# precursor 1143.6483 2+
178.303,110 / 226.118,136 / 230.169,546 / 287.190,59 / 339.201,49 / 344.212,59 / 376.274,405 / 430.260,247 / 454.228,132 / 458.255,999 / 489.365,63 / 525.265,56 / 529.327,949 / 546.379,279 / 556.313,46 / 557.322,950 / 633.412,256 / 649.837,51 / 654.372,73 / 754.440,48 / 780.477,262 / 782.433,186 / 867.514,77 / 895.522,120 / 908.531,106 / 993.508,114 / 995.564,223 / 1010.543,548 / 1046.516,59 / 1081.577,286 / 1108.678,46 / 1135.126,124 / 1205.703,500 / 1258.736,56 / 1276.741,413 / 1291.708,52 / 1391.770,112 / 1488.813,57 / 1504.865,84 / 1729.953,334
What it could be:
* (+229.16)-GGNVPQLDAPISQFSGLK(+229.16)	99%
Molecular formula: C97[13C]8H170N24[15N]2O30 | Error: +1.5 ppm | Intensity explained: 95% | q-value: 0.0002 | From protein: Calcium-dependent secretion activator 1 (Cadps, Q80TJ1) | Protein positions: 640-657 | Observed mass: 2285.282 Da | Stretches of unproven order: P10-I11, G16-L17
Fragment ions: 226.12 int(PQ), 230.17 whole tag, 287.19 b(1), 339.20 int(PQL), 344.21 b(2), 376.27 y(1), 430.26 a(3), 454.23 int(PQLD), 458.26 b(3), 525.27 int(PQLDA), 529.33 a(4), 546.38 y(3), 557.32 b(4), 633.41 y(4), 654.37 b(5), 754.44 a(6), 780.48 y(5), 782.43 b(6), 895.52 b(7), 908.53 y(6), 993.51 b(8)-NH3, 995.56 y(7), 1010.54 b(8), 1081.58 b(9), 1135.13 prec-NH3(2+), 1205.70 y(9), 1258.74 y(10)-H2O, 1276.74 y(10), 1291.71 b(11), 1391.77 y(11), 1488.81 b(13)-H2O, 1504.87 y(12), 1729.95 y(14)

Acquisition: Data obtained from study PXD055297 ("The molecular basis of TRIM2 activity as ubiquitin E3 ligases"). The study's record names Homo sapiens and Mus musculus. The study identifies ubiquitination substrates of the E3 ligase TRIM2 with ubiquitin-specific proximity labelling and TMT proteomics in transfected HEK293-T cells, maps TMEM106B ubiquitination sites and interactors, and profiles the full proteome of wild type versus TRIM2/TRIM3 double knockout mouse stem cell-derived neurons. Proteins were digested with trypsin. Fragmentation by HCD.